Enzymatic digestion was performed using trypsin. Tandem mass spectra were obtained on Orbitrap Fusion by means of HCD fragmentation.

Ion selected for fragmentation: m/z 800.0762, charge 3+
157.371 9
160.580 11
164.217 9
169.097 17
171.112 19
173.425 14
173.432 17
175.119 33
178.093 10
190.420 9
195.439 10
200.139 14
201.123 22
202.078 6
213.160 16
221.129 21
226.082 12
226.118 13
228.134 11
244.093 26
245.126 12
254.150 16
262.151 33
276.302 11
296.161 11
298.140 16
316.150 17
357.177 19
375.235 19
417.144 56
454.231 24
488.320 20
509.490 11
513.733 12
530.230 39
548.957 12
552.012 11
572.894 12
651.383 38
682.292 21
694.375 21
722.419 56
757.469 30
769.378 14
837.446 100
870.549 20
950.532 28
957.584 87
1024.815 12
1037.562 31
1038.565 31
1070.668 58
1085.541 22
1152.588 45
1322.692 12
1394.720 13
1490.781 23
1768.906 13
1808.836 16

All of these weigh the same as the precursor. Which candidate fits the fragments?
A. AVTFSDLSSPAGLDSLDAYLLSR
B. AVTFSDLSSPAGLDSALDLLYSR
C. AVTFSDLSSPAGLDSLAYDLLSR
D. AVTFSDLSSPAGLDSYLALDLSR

A, namely AVTFSDLSSPAGLDSLDAYLLSR.

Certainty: 99%
Assigned peaks: 837.446 y7; 722.419 y6; 1152.588 y10; 651.383 y5; 262.151 y2; 175.119 y1; 1038.565 y9 isotope; 1037.562 y9; 950.532 y8; 454.231 internal-PAGLD; 1490.781 y14; 488.320 y4; 375.235 y3; 171.112 b2; 357.177 internal-AGLD; 316.150 internal-SDL; 298.140 internal-SDL-H2O; 254.150 b3-H2O; 226.118 internal-PAG; 1322.692 y12; 245.126 y2-NH3